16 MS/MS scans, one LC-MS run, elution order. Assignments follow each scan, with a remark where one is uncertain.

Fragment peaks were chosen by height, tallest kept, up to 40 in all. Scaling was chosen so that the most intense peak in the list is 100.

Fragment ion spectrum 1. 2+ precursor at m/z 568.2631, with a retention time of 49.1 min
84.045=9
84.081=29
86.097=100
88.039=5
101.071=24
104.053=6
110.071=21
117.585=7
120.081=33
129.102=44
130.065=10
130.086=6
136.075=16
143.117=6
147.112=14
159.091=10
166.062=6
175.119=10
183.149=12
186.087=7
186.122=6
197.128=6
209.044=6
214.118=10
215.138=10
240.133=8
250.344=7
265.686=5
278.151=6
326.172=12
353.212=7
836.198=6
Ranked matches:
  KTSHM[Oxidation]DC[Carbamidomethyl]IK: 0.40
Neutral mass: 1134.512 Da
Ions assigned:
84.081,immonium K-17
86.097,immonium L/I
88.039,immonium D
104.053,immonium M
110.071,immonium H
129.102,y1-18
130.086,y1-17
147.112,y1

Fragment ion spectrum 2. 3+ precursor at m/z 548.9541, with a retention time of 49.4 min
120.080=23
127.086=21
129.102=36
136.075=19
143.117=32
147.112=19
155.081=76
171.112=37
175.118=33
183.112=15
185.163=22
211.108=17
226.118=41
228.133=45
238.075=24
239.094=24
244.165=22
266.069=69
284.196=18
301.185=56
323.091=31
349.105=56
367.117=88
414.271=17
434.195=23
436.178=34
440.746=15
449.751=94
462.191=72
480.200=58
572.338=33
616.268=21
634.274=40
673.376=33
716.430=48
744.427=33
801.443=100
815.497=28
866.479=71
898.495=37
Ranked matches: no reliable match
Neutral mass: 1643.840 Da

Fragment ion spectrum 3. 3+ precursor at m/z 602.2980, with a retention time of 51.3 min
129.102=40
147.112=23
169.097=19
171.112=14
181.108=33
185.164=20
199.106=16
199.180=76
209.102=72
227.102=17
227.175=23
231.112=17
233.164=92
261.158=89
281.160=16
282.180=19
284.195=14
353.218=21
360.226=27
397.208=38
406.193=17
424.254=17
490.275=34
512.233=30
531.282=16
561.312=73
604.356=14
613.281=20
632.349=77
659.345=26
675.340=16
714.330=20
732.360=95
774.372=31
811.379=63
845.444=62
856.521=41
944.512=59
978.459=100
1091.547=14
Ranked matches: none found
Neutral mass: 1803.872 Da
Part of the spectrum fits: ILGFDQTARPS [z=2] - b2 227.175, b3 284.195, y6 659.345, y7 774.372, y9 978.459, y10 1091.547

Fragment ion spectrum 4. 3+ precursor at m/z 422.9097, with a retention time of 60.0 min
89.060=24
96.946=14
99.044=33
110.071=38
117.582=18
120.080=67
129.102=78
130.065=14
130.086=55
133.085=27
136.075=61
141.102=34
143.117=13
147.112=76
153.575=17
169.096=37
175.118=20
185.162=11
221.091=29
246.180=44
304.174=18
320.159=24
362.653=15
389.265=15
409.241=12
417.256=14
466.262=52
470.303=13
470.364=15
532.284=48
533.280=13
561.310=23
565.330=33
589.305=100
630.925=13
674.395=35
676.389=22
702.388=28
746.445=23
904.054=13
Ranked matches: unassigned
Neutral mass: 1265.707 Da

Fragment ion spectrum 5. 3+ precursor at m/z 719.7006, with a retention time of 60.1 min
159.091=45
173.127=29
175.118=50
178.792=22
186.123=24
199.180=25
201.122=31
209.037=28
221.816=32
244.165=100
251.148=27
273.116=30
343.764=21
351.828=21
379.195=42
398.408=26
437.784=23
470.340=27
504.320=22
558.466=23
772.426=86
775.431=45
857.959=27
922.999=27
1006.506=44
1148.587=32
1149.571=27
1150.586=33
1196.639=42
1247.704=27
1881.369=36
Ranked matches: no reliable match
Neutral mass: 2156.080 Da

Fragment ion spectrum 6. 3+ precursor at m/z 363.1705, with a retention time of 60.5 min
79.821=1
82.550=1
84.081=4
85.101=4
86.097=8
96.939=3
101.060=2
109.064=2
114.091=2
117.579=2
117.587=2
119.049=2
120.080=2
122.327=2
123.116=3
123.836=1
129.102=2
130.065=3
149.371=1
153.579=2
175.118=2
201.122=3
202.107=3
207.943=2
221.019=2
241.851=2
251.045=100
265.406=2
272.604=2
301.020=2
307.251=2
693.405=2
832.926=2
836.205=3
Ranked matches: not identified
Neutral mass: 1086.490 Da

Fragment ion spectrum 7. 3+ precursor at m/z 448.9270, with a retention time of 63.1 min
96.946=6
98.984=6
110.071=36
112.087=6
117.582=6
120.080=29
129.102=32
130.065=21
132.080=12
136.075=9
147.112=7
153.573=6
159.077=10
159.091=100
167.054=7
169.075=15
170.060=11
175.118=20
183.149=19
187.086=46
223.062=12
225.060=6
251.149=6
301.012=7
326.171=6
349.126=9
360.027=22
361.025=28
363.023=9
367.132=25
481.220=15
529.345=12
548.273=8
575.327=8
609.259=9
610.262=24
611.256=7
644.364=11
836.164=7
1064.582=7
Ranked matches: unassigned
Neutral mass: 1343.759 Da

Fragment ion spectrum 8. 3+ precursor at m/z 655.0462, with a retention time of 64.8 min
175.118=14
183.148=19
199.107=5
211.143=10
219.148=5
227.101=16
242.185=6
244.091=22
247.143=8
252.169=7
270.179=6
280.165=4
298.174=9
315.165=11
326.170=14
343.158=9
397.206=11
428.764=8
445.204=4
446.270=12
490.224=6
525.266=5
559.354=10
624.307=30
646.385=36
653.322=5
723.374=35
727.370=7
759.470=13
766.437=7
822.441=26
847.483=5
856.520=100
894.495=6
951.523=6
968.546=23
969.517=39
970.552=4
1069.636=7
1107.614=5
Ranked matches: no reliable match
Neutral mass: 1962.117 Da

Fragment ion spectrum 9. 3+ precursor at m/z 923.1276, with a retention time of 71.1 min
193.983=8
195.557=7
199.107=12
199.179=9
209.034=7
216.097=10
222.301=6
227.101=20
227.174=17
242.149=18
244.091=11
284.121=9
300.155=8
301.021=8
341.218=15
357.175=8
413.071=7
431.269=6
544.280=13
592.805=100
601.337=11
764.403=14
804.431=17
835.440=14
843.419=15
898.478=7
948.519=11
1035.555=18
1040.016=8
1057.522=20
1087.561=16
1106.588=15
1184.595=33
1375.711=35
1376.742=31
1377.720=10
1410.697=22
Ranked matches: none found
Neutral mass: 2766.361 Da
Part of the spectrum fits: IINEPTAASLAYGLQQR [z=2] - b2 227.174, b3 341.218, y6 764.403, y7 835.440, y9 1035.555, y10 1106.588

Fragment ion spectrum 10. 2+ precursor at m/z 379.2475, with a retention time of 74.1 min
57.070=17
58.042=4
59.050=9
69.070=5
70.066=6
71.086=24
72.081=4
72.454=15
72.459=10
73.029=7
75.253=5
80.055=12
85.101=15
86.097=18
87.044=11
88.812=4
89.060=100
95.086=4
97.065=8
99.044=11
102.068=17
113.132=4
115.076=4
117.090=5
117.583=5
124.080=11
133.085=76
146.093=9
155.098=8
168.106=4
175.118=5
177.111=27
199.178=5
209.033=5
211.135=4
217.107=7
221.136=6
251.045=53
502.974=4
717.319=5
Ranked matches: unknown
Neutral mass: 756.480 Da

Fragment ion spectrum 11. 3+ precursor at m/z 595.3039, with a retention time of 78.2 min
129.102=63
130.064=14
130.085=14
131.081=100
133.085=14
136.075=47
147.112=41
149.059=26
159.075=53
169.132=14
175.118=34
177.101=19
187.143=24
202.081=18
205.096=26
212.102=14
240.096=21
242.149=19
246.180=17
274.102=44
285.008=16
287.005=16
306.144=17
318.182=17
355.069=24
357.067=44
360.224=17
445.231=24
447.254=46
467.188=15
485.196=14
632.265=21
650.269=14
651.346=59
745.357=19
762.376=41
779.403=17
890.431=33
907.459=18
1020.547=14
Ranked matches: no reliable match
Neutral mass: 1782.890 Da
Part of the spectrum fits: SADATGFLLQQGFSNVK [z=3] - y1 147.112, b2 159.075, y2 246.180, b3 274.102, y3 360.224, y4 447.254, y6 651.346, y7 779.403, y8 907.459, y9 1020.547

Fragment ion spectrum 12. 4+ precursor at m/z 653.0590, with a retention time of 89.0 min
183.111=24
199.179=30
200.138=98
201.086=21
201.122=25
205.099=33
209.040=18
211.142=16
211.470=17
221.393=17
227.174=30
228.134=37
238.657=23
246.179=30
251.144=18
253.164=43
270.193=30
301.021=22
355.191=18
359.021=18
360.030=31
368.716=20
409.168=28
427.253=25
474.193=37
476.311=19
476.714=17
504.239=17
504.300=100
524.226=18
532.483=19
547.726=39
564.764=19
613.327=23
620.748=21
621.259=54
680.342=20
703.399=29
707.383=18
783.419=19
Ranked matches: unknown
Neutral mass: 2608.207 Da

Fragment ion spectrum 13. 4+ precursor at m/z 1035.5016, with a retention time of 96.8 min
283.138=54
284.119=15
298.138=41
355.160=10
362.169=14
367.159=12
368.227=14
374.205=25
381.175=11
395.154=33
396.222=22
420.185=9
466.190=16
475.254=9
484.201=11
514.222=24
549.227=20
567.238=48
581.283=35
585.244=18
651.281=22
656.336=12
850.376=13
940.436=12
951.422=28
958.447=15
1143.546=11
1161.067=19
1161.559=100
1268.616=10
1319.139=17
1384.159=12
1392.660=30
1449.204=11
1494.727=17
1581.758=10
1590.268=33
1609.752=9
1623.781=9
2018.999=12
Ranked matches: unidentified
Neutral mass: 4137.977 Da
Part of the spectrum fits: EGPEATPYLPNAIFTTNPFVRPDDYGIPITAQHHDDK [z=4] - b5 484.201, y4 514.222, y5 651.281, y7 850.376, y8 951.422, b9 958.447, y10 1161.559, y13 1494.727, y14 1609.752

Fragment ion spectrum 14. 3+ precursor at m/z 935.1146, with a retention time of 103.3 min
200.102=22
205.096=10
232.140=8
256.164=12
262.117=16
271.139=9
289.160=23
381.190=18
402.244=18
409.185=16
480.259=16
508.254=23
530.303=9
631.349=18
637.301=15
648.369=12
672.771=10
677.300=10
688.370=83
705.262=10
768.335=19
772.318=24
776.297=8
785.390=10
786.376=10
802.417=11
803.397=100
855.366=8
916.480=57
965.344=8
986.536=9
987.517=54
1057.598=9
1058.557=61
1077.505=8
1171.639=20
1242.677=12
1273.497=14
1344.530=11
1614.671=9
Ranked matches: no peptide assigned
Neutral mass: 2802.322 Da

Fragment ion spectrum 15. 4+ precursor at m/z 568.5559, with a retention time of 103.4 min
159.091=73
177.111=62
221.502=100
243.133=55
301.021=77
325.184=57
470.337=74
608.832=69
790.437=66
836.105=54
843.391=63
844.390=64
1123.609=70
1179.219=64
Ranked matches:
  VDDRDIEVLLELAKDLESAK: 0.40
Neutral mass: 2270.194 Da
Ions assigned:
608.832,y11^2
790.437,y7
843.391,b7
844.390,b7+i

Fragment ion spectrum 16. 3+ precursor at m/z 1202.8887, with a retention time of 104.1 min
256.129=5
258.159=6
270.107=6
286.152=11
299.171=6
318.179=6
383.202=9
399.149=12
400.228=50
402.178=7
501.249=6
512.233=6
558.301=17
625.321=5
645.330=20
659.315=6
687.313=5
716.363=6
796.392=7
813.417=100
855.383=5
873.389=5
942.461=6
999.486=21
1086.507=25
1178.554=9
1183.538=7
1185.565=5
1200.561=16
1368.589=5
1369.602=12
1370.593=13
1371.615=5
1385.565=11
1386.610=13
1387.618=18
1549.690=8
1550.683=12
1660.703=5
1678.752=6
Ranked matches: unidentified
Neutral mass: 3605.644 Da

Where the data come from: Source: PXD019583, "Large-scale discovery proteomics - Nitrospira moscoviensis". Sample source (organism): Nitrospira moscoviensis. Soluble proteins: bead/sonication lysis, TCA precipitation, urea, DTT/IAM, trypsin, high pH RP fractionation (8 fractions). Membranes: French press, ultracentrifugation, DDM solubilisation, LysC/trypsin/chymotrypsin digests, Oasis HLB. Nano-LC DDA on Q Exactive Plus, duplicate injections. The sample: run type: fraction series; strain: M-1; genome: NZ_CP011801.1; material: cells; medium: NOB mineral salts medium with nitrite; setting: membrane bioreactor, steady state; extract: soluble protein fraction, high pH reversed-phase fractionated; fraction: high pH fraction 6. Protease used: trypsin.